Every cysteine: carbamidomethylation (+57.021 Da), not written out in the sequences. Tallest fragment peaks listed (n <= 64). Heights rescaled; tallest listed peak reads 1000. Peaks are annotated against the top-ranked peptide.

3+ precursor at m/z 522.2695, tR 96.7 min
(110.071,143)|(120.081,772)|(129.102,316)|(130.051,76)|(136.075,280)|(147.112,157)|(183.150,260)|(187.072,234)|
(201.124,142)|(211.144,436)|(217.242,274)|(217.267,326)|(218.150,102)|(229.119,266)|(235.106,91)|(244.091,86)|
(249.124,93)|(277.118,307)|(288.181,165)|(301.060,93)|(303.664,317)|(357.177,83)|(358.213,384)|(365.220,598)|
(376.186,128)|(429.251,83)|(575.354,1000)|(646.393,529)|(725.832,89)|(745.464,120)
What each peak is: 147.112 = y(1), 218.150 = y(2), 365.220 = y(3), 575.354 = y(5), 288.181 = y(5)(2+), 646.393 = y(6), 745.464 = y(7), 229.119 = b(2), 376.186 = b(3), 129.102 = y(1)-18, 201.124 = a(2), 183.150 = PL-28 internal, 187.072 = EG internal, 211.144 = PL internal, 249.124 = FE-28 internal, 277.118 = FE internal, 357.177 = GEVA internal, 358.213 = PLF internal, 429.251 = APLF internal, 120.081 = F immonium
Proposed peptides: {"LDFEEGEVAPLFAK": 0.99}
Mods: none | Formula: C73H109N15O23 | Theoretical neutral mass: 1563.7821 Da | Intensity explained: 78% | Bond coverage: 8 of 13 | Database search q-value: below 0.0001 | Source protein: 2-isopropylmalate synthase (leuA, A0AAX1K392) | Residues: 345-358 | Organism: Streptococcus mutans | Residues whose order the peaks leave open: L1-D2, E4-E7, P10-L11

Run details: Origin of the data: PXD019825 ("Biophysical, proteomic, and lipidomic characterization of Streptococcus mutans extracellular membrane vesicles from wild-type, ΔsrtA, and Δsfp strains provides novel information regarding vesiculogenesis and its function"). Taxon: Streptococcus mutans serotype C. Sample conditions: material: cytoplasmic membrane; medium: Terleckyj defined medium; genotype: wild type. The proteins were cleaved with trypsin. MS instrument: Q Exactive HF.